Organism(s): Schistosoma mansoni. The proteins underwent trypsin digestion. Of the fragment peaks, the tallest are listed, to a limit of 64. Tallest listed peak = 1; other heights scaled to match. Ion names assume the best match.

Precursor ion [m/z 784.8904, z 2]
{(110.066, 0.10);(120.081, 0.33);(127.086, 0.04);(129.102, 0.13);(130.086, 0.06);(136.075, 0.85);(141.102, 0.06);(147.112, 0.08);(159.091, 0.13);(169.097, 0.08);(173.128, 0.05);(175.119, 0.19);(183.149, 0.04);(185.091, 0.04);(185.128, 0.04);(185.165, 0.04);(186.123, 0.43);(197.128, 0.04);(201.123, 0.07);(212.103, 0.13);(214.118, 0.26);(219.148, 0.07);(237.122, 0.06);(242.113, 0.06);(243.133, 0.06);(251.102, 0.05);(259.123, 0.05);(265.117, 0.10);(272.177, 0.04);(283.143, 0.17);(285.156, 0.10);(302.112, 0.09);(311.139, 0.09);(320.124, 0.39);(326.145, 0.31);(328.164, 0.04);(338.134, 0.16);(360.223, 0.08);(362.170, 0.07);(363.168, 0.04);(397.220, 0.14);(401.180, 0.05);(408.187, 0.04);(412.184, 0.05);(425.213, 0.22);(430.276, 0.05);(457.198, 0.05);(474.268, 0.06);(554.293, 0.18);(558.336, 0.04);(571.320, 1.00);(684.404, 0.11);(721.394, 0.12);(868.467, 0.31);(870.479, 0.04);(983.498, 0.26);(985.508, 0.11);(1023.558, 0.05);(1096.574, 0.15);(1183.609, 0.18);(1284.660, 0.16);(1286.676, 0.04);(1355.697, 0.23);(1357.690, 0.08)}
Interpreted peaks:
* 147.112 = y1 +K
* 360.223 = y3 +NV
* 474.268 = y4 +N
* 571.320 = y5 +P
* 684.404 = y6 +I
* 870.479 = y7 +W
* 985.508 = y8 +D
* 338.134 = b3 +SSY
* 129.102 = y1-H2O
* 130.086 = y1-NH3
* 554.293 = y5-NH3
* 320.124 = b3-H2O
* 326.145 = int PNN
* 362.170 = int FVD
* 397.220 = int WIP
* 401.180 = int VDW
* 425.213 = int PNNV
* 120.081 = immonium F
* 136.075 = immonium Y
* 159.091 = immonium W
Top candidate: SSYFVDWIPNNVK
Estimated confidence: 99%
Mods: none | Molecular formula: C74H105N17O21 | Calculated monoisotopic mass: 1567.7671 Da | Error: -0.5 ppm | Explained intensity: 50% | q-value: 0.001 | From protein: Tubulin beta chain (A0A3Q0KDZ1) | Protein positions: 338-350 | Neutral mass: 1567.766 Da | Termini: one end was not made by the enzyme | Order not fixed by the main ion series: S1-Y3, F4-V5, N11-V12